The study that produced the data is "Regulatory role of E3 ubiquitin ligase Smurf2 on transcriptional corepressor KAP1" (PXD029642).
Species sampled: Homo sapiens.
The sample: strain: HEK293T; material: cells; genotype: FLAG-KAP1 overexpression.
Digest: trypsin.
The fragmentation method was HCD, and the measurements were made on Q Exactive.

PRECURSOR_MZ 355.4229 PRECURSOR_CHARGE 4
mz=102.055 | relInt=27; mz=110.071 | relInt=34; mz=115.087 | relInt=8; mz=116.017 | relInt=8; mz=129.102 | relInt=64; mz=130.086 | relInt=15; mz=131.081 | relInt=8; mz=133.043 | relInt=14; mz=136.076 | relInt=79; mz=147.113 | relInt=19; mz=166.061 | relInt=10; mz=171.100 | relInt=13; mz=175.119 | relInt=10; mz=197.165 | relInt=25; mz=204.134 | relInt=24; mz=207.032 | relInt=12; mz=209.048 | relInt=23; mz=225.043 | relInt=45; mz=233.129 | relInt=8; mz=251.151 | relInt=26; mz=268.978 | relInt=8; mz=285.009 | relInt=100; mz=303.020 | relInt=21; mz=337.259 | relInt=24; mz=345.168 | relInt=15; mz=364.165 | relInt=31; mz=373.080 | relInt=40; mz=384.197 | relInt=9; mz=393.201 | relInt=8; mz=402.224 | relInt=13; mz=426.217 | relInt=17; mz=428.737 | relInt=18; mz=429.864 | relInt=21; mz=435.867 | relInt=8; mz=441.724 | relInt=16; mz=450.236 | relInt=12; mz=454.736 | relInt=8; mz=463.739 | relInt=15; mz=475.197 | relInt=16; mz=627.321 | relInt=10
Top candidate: IHTGEKPYEC(+57.02)GK, confident, 99%
Mods: carbamidomethylation on C10 | Elemental formula: C61H95N17O20S | Mass error: -2.5 ppm | Intensity explained: 43% | Order taken from the database: T3-Y8
Ions assigned: 102.055 is imm. E | 110.071 is imm. H | 129.102 is y1-H2O | 130.086 is y1-NH3 | 133.043 is imm. C(cam) | 136.076 is imm. Y | 147.113 is y1 | 204.134 is y2 | 251.151 is b2 | 364.165 is y3 | 435.867 is y11³⁺ | 454.736 is b8-H2O²⁺ | 463.739 is b8²⁺ | 475.197 is y4-H2O